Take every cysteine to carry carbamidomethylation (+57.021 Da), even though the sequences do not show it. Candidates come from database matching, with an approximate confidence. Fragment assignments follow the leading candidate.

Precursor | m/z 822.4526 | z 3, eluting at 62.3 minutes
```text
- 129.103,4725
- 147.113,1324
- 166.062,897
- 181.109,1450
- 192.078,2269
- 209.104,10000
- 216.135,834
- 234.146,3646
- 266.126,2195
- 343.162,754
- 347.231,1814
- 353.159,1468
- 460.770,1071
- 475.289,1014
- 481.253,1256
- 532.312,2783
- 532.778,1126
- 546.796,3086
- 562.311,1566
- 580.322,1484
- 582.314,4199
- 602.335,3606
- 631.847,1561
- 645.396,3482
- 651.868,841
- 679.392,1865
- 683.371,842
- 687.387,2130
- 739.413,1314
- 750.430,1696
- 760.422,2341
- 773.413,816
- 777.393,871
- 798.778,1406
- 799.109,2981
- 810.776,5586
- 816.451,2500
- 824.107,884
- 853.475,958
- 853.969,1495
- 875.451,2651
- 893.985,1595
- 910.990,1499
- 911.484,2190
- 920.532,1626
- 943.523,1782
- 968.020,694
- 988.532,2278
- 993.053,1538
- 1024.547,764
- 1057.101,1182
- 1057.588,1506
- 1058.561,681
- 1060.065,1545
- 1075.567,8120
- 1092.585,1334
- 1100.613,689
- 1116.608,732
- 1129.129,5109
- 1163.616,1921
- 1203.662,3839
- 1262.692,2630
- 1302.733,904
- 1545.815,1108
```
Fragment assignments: y1-H2O at 129.103; y1 at 147.113; a2 at 181.109; b2 at 209.104; y2-H2O at 216.135; y2 at 234.146; b3 at 266.126; internal AVGD at 343.162; y3 at 347.231; b4 at 353.159; b10²⁺ at 460.770; y5 at 475.289; b5 at 481.253; y6 at 532.312; b12²⁺ at 546.796; b6-H2O at 562.311; b6 at 580.322; b13²⁺ at 582.314; y12²⁺ at 602.335; b14²⁺ at 631.847; y7 at 645.396; y13²⁺ at 651.868; b7 at 679.392; y14²⁺ at 687.387; b16²⁺ at 739.413; b8 at 750.430; y8 at 760.422; y16²⁺ at 773.413; y25³⁺ at 798.778; y25³⁺ M+1 at 799.109; parent-H2O³⁺ at 816.451; b18²⁺ at 853.475; y9 at 875.451; y19²⁺ at 893.985; b19²⁺ at 910.990; b19²⁺ M+1 at 911.484; b10 at 920.532; y20²⁺ at 943.523; y10 at 988.532; y21²⁺ at 993.053; b22²⁺ at 1024.547; y22²⁺ at 1057.101; b23²⁺ at 1060.065; y11 at 1075.567; b12 at 1092.585; y23²⁺ at 1100.613; b24²⁺ at 1116.608; y24²⁺ at 1129.129; b13 at 1163.616; y12 at 1203.662; b14 at 1262.692; y13 at 1302.733; y16 at 1545.815
Best match: AHGSKVVAAVGDAVKSIDDIGGALSK
Confidence in the match: confident, 99%
PTMs: none
Theoretical neutral mass: 2464.3286 Da
Precursor error: +3.0 ppm
Intensity explained: 87%
Backbone bonds with an ion: 23 of 25
Source protein: Hemoglobin subunit zeta (HBZ, P02008)
Protein's organism: Homo sapiens
Precursor neutral mass: 2464.336 Da
Residues the ladder does not order: A9-V10, G11-D12

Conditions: The sample comes from Homo sapiens. Digestion of the proteins employed trypsin. Fragmentation technique: HCD.